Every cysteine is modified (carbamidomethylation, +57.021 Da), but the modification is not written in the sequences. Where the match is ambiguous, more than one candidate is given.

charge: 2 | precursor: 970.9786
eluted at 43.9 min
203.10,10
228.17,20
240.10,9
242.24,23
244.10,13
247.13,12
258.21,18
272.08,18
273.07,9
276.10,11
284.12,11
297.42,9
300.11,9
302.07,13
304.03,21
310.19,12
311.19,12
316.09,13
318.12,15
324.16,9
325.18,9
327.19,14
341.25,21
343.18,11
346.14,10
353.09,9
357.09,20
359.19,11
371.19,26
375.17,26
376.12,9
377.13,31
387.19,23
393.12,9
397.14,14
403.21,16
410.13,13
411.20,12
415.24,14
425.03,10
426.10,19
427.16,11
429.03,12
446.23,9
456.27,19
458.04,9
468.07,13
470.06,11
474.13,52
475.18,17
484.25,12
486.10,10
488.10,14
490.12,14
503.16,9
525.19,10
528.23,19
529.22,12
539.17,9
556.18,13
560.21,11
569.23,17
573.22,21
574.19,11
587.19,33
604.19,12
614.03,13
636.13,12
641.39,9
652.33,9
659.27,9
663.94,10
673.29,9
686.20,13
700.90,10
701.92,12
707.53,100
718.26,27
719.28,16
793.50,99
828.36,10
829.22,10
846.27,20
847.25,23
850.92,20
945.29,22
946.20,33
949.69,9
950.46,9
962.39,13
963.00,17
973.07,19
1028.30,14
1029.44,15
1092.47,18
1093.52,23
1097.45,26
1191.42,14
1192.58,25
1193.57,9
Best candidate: VVGDMALYM[Oxidation]VQNNLTEK (high)
Modifications: oxidation on M9 | Formula: C83H137N21O28S2 | Monoisotopic mass: 1939.9383 Da | Mass error: +2.2 ppm | Explained intensity: 22% | Backbone bonds with an ion: 11 of 16 | Protein: Pyruvate carboxylase (pyc, Q9KWU4) | Protein positions: 881-897
Peak labels: 276.10 = y2, 377.13 = y3, 490.12 = y4, 604.19 = y5, 718.26 = y6, 846.27 = y7, 945.29 = y8, 1092.47 = y9, 371.19 = b4, 573.22 = b6, 686.20 = b7, 587.19 = y5-17, 353.09 = b4-18, 484.25 = b5-18, 228.17 = a3, 343.18 = a4, 474.13 = a5, 719.28 = y6 M+1

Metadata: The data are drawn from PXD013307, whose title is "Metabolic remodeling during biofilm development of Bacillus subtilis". Taxonomy: Bacillus subtilis subsp. subtilis NCIB 3610 = ATCC 6051 = DSM 10. The sample: strain: NCIB 3610; material: pellicle biofilm cells; time: 28 h. Digest: trypsin. Fragmentation by HCD. MS2 resolution: low (0.5 m/z tolerance).